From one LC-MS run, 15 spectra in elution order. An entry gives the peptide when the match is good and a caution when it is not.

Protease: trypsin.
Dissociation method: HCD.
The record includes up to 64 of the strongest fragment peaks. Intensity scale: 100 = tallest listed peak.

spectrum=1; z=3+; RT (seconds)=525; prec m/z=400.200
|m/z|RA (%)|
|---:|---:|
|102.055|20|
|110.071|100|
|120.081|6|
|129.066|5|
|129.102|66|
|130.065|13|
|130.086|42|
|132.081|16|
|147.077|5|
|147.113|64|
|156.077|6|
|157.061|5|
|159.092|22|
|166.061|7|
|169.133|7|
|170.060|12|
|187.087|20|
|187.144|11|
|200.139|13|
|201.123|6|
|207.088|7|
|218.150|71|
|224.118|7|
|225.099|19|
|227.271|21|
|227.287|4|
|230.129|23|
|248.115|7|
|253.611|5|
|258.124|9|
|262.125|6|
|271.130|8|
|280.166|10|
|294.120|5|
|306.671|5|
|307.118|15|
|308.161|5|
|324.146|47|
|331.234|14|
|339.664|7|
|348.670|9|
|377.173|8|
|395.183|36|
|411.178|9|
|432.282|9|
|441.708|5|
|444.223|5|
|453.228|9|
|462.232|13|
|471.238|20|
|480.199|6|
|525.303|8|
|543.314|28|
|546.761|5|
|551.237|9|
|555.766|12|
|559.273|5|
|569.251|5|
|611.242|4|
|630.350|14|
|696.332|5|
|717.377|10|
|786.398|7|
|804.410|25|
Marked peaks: 147.113 is y1 +K, 218.150 is y2 +A, 331.234 is y3 +I, 432.282 is y4 +T, 543.314 is y5 +E(-h2o), 630.350 is y6 +S, 717.377 is y7 +S, 804.410 is y8 +S, 471.238 is y9(2+) +H, 258.124 is b2 +AW, 395.183 is b3 +H, 569.251 is b5 +SS, 129.102 is y1-H2O, 130.086 is y1-NH3, 200.139 is y2-H2O, 201.123 is y2-NH3, 525.303 is y5-H2O, 306.671 is y6-H2O(2+), 786.398 is y8-H2O, 462.232 is y9-H2O(2+), 555.766 is y10-NH3(2+), 377.173 is b3-H2O, 551.237 is b5-H2O, 230.129 is a2, 207.088 is internal HS-H2O, 225.099 is internal HS, 324.146 is internal WH, 411.178 is internal WHS, 110.071 is immonium H, 159.092 is immonium W
Candidates, best first:
1) AWHSSSE(-h2o)TIAK: more likely than not, 75%
2) AWHSSSET(-h2o)IAK: less likely, 10%
3) AWHSSS(-h2o)ETIAK: less likely, 5%
The site of the modification is ambiguous.

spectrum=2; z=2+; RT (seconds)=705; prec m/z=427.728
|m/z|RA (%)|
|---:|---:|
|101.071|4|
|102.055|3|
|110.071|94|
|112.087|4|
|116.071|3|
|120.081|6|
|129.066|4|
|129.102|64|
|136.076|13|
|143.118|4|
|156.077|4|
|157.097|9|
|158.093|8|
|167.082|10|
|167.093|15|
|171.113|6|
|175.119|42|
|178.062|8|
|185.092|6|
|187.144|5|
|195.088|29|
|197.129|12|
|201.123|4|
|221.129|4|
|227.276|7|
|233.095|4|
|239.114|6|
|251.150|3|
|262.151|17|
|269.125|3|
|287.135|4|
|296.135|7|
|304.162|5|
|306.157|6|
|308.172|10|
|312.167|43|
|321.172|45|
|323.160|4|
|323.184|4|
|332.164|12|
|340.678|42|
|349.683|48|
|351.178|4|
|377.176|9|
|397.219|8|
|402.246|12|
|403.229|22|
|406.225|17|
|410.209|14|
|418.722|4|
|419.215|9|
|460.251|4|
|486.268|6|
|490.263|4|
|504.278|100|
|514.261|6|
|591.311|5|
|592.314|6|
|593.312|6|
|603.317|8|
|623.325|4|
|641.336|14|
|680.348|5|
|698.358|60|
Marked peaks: 175.119 is y1 +R, 304.162 is y2 +E, 403.229 is y3 +V, 504.278 is y4 +T, 641.336 is y5 +H, 321.172 is y5(2+), 698.358 is y6 +G, 349.683 is y6(2+), 157.097 is b1 +(carb)-I, 351.178 is b3 +GH, 158.093 is y1-NH3, 287.135 is y2-NH3, 486.268 is y4-H2O, 623.325 is y5-H2O, 312.167 is y5-H2O(2+), 129.102 is a1, 323.184 is a3, 418.722 is parent-H2O(2+), 419.215 is parent-NH3(2+), 167.093 is internal GH-CO, 195.088 is internal GH, 201.123 is internal TV, 239.114 is internal HT, 296.135 is internal GHT, 102.055 is immonium E, 110.071 is immonium H, 112.087 is immonium R-NH3
Candidates, best first:
1) (carb)-IGHTVER: highly likely, 90%
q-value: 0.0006

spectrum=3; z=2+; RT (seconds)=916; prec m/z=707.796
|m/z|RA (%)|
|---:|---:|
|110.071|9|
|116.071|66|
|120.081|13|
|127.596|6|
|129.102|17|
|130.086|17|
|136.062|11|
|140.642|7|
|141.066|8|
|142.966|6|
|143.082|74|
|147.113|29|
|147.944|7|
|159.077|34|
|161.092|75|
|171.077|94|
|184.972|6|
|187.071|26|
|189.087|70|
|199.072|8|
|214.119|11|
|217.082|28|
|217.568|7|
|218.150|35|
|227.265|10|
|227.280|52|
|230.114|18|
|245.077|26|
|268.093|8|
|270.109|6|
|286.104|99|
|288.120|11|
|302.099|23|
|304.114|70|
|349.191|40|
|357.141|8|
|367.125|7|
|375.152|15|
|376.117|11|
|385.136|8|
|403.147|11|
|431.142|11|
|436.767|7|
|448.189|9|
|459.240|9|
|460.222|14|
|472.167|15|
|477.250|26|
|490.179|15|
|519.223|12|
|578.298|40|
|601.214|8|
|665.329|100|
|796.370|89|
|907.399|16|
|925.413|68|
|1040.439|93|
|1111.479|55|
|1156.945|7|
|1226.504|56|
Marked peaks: 147.113 is y1 +K, 218.150 is y2 +A, 349.191 is y3 +M, 477.250 is y4 +Q, 578.298 is y5 +T, 665.329 is y6 +S, 796.370 is y7 +M, 925.413 is y8 +E, 1040.439 is y9 +D, 1111.479 is y10 +A, 1226.504 is y11 +D, 189.087 is b2 +ST, 304.114 is b3 +D, 375.152 is b4 +A, 490.179 is b5 +D, 129.102 is y1-H2O, 130.086 is y1-NH3, 459.240 is y4-H2O, 460.222 is y4-NH3, 907.399 is y8-H2O, 171.077 is b2-H2O, 286.104 is b3-H2O, 357.141 is b4-H2O, 472.167 is b5-H2O, 601.214 is b6-H2O, 161.092 is a2, 159.077 is internal DA-CO, 187.071 is internal DA, 199.072 is internal TD-H2O, 217.082 is internal TD, 230.114 is internal TQ, 245.077 is internal DE, 270.109 is internal TDA-H2O, 288.120 is internal TDA, 302.099 is internal DAD, 376.117 is internal DEM, 403.147 is internal TDAD, 431.142 is internal DADE, 448.189 is internal MSTQ
Candidates, best first:
1) STDADEMSTQMAK: almost certain, 99%
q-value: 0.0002

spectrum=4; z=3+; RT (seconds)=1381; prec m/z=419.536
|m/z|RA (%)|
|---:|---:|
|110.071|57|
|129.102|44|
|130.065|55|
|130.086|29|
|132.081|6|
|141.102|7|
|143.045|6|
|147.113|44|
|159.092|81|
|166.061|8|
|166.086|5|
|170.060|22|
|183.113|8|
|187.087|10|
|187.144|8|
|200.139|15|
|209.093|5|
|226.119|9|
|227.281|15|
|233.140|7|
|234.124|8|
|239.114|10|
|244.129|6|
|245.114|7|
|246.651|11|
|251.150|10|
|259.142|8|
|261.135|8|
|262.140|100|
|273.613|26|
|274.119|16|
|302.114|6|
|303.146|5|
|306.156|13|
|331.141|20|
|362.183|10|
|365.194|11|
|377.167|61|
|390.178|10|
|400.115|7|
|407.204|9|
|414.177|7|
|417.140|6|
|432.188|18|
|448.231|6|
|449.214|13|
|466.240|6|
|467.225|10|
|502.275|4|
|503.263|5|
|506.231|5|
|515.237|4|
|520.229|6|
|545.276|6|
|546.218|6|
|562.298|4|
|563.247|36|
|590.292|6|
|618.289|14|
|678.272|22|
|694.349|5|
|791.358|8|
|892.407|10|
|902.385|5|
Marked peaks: 147.113 is y1 +K, 262.140 is y2 +D, 377.167 is y3 +D, 563.247 is y4 +W, 678.272 is y5 +D, 791.358 is y6 +L, 892.407 is y7 +T, 515.237 is y8(2+) +H, 365.194 is b3 +NIH, 466.240 is b4 +T, 694.349 is b6 +LD, 129.102 is y1-H2O, 130.086 is y1-NH3, 244.129 is y2-H2O, 245.114 is y2-NH3, 546.218 is y4-NH3, 273.613 is y4-NH3(2+), 506.231 is y8-H2O(2+), 448.231 is b4-H2O, 449.214 is b4-NH3, 562.298 is b5-NH3, 200.139 is a2, 239.114 is internal HT, 251.150 is internal IH, 274.119 is internal DW-CO, 302.114 is internal DW, 417.140 is internal DWD, 467.225 is internal HTLD, 110.071 is immonium H, 159.092 is immonium W
Candidates, best first:
1) NIHTLDWDDK: almost certain, 99%
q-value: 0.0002

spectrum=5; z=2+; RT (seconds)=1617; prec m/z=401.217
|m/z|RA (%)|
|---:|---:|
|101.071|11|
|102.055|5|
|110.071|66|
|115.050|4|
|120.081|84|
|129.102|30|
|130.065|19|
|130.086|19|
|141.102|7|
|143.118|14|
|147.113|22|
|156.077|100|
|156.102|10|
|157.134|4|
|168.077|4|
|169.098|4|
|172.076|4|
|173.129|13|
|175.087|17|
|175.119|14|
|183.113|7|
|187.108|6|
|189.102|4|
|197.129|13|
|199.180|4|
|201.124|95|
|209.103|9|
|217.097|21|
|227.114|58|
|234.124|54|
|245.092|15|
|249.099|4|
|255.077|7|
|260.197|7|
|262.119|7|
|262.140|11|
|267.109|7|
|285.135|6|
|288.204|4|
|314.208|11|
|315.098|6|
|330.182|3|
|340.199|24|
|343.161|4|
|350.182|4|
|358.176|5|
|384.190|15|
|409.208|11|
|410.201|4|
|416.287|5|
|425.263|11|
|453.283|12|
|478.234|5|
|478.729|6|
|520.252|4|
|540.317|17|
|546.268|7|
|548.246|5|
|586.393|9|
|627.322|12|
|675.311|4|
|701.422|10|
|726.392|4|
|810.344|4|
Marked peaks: 156.077 is y1 +H, 227.114 is y2 +A, 340.199 is y3 +I, 453.283 is y4 +I, 540.317 is y5 +S, 262.119 is b2 +NF, 209.103 is y2-H2O, 245.092 is b2-NH3, 234.124 is a2, 173.129 is internal SI-CO, 183.113 is internal SI-H2O, 201.124 is internal SI, 314.208 is internal SII, 110.071 is immonium H, 120.081 is immonium F
Candidates, best first:
1) NFSIIAH: almost certain, 98%
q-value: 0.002

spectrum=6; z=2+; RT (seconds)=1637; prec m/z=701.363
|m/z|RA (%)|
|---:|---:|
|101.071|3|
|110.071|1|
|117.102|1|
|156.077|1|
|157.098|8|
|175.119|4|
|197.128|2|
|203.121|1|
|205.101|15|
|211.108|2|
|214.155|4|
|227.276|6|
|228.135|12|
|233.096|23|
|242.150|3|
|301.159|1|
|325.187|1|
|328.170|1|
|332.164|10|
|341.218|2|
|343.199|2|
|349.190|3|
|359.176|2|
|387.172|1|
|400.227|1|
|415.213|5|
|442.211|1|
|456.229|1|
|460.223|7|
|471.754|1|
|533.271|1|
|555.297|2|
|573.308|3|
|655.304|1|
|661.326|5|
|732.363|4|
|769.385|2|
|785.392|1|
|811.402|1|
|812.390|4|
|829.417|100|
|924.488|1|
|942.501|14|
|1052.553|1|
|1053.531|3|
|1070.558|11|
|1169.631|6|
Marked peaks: 175.119 is y1 +R, 533.271 is y4 +TQE, 661.326 is y6 +GA, 732.363 is y7 +A, 829.417 is y8 +P, 415.213 is y8(2+), 942.501 is y9 +L, 471.754 is y9(2+), 1070.558 is y10 +Q, 1169.631 is y11 +V, 233.096 is b2 +TM, 332.164 is b3 +V, 460.223 is b4 +Q, 573.308 is b5 +L, 811.402 is y8-H2O, 812.390 is y8-NH3, 924.488 is y9-H2O, 1052.553 is y10-H2O, 1053.531 is y10-NH3, 442.211 is b4-H2O, 555.297 is b5-H2O, 205.101 is a2, 214.155 is internal QL-CO, 228.135 is internal VQ, 242.150 is internal QL, 341.218 is internal VQL, 359.176 is internal MVQ, 101.071 is immonium Q
Candidates, best first:
1) TMVQLPAGATQER: almost certain, 99%
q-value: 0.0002

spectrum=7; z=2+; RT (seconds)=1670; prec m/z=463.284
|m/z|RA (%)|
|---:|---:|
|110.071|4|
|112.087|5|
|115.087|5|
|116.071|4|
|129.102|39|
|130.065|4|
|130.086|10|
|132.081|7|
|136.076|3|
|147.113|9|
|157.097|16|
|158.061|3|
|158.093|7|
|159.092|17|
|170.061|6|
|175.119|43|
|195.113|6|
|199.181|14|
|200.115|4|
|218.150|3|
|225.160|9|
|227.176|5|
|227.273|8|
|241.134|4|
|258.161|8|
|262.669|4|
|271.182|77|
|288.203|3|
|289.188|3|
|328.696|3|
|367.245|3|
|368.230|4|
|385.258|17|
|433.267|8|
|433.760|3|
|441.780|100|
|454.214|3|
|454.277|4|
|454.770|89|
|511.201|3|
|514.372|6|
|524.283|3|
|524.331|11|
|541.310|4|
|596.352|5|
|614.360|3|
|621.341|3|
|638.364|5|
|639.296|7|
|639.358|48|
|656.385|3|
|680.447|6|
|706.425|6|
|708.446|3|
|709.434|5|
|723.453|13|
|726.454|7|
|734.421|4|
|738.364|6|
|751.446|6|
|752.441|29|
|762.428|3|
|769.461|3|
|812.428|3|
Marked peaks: 175.119 is y1 +R, 288.203 is y2 +I, 514.372 is y4 +LI, 726.454 is y6 +PD, 200.115 is b1 +(carb)-R, 638.364 is b5, 751.446 is b6 +I, 158.093 is y1-NH3, 708.446 is y6-H2O, 621.341 is b5-NH3, 734.421 is b6-NH3, 723.453 is a6, 454.277 is parent-H2O(2+), 454.770 is parent-NH3(2+), 112.087 is immonium R-NH3
Candidates, best first:
1) (carb)-RPDLIIR: less likely, 35%

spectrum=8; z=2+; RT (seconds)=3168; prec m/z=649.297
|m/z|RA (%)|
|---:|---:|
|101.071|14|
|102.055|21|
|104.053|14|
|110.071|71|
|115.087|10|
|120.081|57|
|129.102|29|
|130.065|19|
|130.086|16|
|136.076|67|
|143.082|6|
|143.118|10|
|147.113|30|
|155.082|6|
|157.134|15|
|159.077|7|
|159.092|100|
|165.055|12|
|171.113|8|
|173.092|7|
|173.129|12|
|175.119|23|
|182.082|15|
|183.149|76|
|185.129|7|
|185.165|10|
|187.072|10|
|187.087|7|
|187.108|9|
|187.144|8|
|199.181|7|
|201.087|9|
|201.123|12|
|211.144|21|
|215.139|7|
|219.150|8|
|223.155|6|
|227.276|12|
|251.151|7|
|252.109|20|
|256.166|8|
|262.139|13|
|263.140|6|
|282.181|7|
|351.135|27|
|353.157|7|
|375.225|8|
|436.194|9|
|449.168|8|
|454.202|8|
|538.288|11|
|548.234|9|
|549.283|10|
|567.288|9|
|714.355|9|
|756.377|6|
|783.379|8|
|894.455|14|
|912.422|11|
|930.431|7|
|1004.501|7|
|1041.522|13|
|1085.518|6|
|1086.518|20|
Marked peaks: 182.082 is y1 +Y, 252.109 is b2 +NH, 353.157 is b3 +T, 454.202 is b4 +T, 567.288 is b5 +I, 714.355 is b6 +F, 930.431 is b8 +SE, 436.194 is b4-H2O, 549.283 is b5-H2O, 783.379 is b7-H2O, 912.422 is b8-H2O, 102.055 is immonium E, 110.071 is immonium H, 120.081 is immonium F, 136.076 is immonium Y, 159.092 is immonium W
Candidates, best first:
1) NHTTIFSEWY: highly likely, 95%
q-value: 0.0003

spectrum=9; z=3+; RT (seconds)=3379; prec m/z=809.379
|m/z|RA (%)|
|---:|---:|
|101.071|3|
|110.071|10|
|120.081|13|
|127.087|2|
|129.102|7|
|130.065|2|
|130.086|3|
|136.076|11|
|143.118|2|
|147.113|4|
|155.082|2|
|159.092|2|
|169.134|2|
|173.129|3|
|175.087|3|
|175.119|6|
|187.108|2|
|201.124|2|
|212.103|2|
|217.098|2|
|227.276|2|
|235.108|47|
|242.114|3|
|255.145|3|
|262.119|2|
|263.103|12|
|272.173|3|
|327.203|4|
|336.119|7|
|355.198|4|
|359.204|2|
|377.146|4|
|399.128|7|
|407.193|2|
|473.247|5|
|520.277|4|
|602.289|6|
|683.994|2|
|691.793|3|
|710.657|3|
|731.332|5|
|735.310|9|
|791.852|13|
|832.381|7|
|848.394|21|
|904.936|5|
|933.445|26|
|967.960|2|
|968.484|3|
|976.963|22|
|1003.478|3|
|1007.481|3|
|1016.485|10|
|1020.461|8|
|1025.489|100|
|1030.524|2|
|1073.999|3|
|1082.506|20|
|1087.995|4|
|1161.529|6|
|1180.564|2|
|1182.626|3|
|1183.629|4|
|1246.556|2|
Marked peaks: -
Candidates, best first: unidentified

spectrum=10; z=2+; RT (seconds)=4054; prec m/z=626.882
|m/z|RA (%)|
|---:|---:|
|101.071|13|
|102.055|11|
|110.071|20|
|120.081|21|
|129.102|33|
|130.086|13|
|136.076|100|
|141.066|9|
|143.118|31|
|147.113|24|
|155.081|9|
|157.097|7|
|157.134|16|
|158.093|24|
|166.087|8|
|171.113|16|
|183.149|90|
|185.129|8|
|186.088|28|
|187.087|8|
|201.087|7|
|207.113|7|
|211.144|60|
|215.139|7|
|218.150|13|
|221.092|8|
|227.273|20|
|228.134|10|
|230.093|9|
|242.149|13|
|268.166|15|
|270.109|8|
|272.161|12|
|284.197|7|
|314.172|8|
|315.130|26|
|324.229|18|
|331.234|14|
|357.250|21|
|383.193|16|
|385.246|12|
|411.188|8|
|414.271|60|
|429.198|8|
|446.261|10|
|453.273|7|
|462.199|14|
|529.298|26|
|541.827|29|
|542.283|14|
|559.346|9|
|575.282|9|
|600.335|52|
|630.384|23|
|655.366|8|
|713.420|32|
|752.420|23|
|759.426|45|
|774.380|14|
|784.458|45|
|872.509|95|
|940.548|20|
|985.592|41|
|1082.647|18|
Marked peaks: 147.113 is y1 +K, 218.150 is y2 +A, 331.234 is y3 +I, 446.261 is y4 +D, 559.346 is y5 +L, 630.384 is y6 +A, 759.426 is y7 +E, 872.509 is y8 +L, 985.592 is y9 +L, 1082.647 is y10 +P, 541.827 is y10(2+), 171.113 is b2 +VA, 268.166 is b3 +P, 129.102 is y1-H2O, 130.086 is y1-NH3, 143.118 is a2, 314.172 is internal LEA, 324.229 is internal PLL, 429.198 is internal EALD, 453.273 is internal PLLE, 102.055 is immonium E
Candidates, best first:
1) VAPLLEALDIAK: almost certain, 99%
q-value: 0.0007

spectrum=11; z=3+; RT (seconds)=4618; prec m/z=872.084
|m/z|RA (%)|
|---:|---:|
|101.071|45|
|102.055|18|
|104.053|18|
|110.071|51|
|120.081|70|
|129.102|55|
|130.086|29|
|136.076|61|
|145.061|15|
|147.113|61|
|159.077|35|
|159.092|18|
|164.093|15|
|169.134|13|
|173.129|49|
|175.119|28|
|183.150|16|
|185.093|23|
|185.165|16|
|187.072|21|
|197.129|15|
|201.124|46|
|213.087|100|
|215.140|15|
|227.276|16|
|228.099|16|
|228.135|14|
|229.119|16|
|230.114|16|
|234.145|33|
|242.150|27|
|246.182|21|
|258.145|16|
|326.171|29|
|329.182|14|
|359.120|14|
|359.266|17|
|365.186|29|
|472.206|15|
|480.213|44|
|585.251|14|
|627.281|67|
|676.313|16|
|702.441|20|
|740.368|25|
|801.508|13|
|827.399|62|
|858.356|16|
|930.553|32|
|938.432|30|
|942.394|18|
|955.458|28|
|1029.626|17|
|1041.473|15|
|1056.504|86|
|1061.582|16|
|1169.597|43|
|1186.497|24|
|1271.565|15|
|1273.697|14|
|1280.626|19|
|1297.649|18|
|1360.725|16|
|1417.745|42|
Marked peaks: 147.113 is y1 +K, 234.145 is y2 +S, 365.186 is y3 +M, 480.213 is y4 +D, 627.281 is y5 +F, 740.368 is y6 +I, 827.399 is y7 +S, 955.458 is y8 +Q, 1056.504 is y9 +T, 1169.597 is y10 +L, 1297.649 is y11 +Q, 187.072 is b2 +DA, 359.120 is b4 +N(deam)G, 472.206 is b5 +I, 858.356 is b9, 129.102 is y1-H2O, 130.086 is y1-NH3, 938.432 is y8-NH3, 1280.626 is y11-NH3, 1186.497 is b13-H2O, 159.077 is a2, 173.129 is internal SL-CO, 197.129 is internal LT-H2O, 201.124 is internal SL, 215.140 is internal LT, 228.135 is internal IN, 230.114 is internal TQ, 242.150 is internal LQ, 329.182 is internal SLQ, 101.071 is immonium Q, 104.053 is immonium M, 120.081 is immonium F
Candidates, best first:
1) DAN(deam)GINSNATSASLQLTQSIFDMSK: highly likely, 95%
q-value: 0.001

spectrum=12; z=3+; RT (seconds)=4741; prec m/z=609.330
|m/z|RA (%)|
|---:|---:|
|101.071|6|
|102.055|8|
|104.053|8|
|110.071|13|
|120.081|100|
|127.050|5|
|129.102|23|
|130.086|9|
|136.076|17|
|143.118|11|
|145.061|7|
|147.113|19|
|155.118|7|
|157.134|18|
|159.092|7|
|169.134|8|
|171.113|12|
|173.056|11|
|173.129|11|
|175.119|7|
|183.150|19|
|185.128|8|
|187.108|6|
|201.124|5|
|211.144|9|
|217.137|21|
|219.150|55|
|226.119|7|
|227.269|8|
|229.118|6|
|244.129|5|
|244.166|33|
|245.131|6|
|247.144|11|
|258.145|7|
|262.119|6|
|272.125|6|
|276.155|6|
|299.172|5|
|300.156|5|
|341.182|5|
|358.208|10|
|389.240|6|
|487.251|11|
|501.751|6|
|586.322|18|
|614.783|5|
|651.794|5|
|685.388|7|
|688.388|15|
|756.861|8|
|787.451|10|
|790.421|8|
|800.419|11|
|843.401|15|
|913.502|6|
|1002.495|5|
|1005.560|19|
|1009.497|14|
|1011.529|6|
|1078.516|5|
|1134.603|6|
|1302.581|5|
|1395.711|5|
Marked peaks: 147.113 is y1 +K, 276.155 is y2 +E, 389.240 is y3 +L, 688.388 is y6 +GEI, 787.451 is y7 +V, 1134.603 is y10 +E(na)PV, 1395.711 is y12 +NF, 790.421 is y14(2+) +AI, 247.144 is b2 +FV, 843.401 is b7, 129.102 is y1-H2O, 130.086 is y1-NH3, 258.145 is y2-H2O, 219.150 is a2, 299.172 is internal AIN, 300.156 is internal GEI, 102.055 is immonium E, 120.081 is immonium F
Candidates, best first:
1) FVAINFEPVVGEILEK + a sodium ion in place of a proton (+21.982 Da) (site open): highly likely, 90%

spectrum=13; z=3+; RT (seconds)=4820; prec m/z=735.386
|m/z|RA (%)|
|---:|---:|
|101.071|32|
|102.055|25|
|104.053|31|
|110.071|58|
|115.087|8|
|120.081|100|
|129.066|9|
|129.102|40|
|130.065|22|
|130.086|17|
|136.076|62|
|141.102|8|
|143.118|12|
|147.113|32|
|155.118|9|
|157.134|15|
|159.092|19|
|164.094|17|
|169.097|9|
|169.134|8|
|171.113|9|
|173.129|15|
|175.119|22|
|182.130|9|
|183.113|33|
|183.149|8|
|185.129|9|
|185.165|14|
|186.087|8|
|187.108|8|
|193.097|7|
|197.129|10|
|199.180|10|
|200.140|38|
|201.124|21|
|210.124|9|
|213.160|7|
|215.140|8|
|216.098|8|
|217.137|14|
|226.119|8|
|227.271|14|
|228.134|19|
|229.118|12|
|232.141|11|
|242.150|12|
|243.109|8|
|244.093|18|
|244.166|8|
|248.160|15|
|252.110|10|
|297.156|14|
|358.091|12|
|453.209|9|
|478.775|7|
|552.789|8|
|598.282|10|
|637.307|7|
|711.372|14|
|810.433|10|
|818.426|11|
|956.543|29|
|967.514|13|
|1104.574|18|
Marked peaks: 147.113 is y1 +K, 248.160 is y2 +T, 967.514 is y8, 1104.574 is y9 +H, 552.789 is y9(2+), 711.372 is y12(2+) +AFV, 818.426 is y14(2+) +VD, 228.134 is b2 +QV, 129.102 is y1-H2O, 130.086 is y1-NH3, 210.124 is b2-H2O, 453.209 is b5-NH3, 101.071 is a1, 200.140 is a2, 143.118 is internal VA-CO, 171.113 is internal VA, 173.129 is internal TV-CO, 183.113 is internal TV-H2O, 186.087 is internal AN, 201.124 is internal TV, 229.118 is internal VE, 243.109 is internal ANG, 102.055 is immonium E, 110.071 is immonium H, 120.081 is immonium F, 136.076 is immonium Y
Candidates, best first:
1) QVANGVVDAFVHTVEQYVTK: highly likely, 90%
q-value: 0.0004

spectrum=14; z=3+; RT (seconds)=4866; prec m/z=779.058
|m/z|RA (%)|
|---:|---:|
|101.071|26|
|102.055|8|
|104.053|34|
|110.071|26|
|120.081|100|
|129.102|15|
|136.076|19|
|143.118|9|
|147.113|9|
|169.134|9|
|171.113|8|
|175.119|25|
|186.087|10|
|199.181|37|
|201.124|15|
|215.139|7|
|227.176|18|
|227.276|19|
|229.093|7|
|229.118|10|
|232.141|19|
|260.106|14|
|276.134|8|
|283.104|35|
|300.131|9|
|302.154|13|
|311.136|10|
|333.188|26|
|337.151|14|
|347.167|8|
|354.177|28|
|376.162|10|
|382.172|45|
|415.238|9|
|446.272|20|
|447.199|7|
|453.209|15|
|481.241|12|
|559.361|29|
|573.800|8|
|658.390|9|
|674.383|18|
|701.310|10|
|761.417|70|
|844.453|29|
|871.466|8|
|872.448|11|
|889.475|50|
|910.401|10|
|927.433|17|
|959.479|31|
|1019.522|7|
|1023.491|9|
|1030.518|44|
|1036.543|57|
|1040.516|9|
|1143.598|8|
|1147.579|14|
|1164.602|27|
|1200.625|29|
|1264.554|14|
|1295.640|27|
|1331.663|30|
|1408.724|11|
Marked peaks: 175.119 is y1 +R, 333.188 is y3 +GT, 446.272 is y4 +L, 559.361 is y5 +I, 674.383 is y6 +D, 761.417 is y7 +S, 889.475 is y8 +Q, 1036.543 is y9 +F, 1164.602 is y10 +Q, 1295.640 is y11 +M, 1408.724 is y12 +L, 311.136 is b4, 382.172 is b5 +A, 481.241 is b6 +V, 927.433 is b10, 1040.516 is b11 +L, 871.466 is y8-H2O, 872.448 is y8-NH3, 1019.522 is y9-NH3, 1147.579 is y10-NH3, 573.800 is y10-H2O(2+), 910.401 is b10-NH3, 1023.491 is b11-NH3, 354.177 is a5, 143.118 is internal AV-CO, 171.113 is internal AV, 186.087 is internal AN, 199.181 is internal IL-CO, 201.124 is internal DI-CO, 227.176 is internal IL, 229.093 is internal NN, 229.118 is internal DI, 260.106 is internal MQ, 276.134 is internal QF, 283.104 is internal D(-h2o)GGA, 300.131 is internal ANN, 376.162 is internal NNF, 447.199 is internal ANNF, 101.071 is immonium Q, 104.053 is immonium M, 120.081 is immonium F
Candidates, best first:
1) VD(-h2o)GGAVANNFLMQFQSDILGTR: highly likely, 85%
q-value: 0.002

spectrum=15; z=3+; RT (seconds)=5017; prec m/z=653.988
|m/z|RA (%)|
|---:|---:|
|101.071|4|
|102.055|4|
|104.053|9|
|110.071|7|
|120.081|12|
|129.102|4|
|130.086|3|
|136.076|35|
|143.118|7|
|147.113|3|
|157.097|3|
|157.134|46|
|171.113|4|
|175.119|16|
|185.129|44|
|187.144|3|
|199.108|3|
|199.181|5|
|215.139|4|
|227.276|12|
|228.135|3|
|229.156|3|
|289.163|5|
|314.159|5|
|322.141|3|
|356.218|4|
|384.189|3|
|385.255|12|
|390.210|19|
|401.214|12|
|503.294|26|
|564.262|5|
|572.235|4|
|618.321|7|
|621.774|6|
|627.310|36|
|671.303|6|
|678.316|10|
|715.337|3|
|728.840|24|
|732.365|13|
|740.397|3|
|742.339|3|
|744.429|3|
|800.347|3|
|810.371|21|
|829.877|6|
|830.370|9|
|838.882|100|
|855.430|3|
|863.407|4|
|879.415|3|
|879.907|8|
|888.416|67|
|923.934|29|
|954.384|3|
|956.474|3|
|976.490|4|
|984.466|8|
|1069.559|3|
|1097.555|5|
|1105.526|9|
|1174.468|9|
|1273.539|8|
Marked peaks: 175.119 is y1 +R, 289.163 is y3 +GG, 390.210 is y4 +T, 503.294 is y5 +I, 618.321 is y6 +D, 732.365 is y7 +N, 863.407 is y8 +M, 976.490 is y9 +L, 1105.526 is y10 +E, 621.774 is y11(2+) +D(na), 678.316 is y12(2+) +L, 728.840 is y13(2+) +T, 810.371 is y14(2+) +Y, 838.882 is y15(2+) +G, 888.416 is y16(2+) +V, 923.934 is y17(2+) +A, 185.129 is b2 +LA, 855.430 is b8, 984.466 is b9 +E, 1097.555 is b10 +L, 715.337 is y7-NH3, 829.877 is y15-H2O(2+), 830.370 is y15-NH3(2+), 879.415 is y16-H2O(2+), 879.907 is y16-NH3(2+), 157.134 is a2, 956.474 is a9, 1069.559 is a10, 129.102 is internal VG-CO, 143.118 is internal AV-CO, 157.097 is internal VG, 171.113 is internal AV, 187.144 is internal TL-CO, 215.139 is internal TL, 228.135 is internal AVG, 322.141 is internal GYT, 102.055 is immonium E, 104.053 is immonium M, 136.076 is immonium Y
Candidates, best first:
1) LAVGYTLDELMNDITGGR and a sodium ion in place of a proton (+21.982 Da), position not fixed by the fragments: highly likely, 90%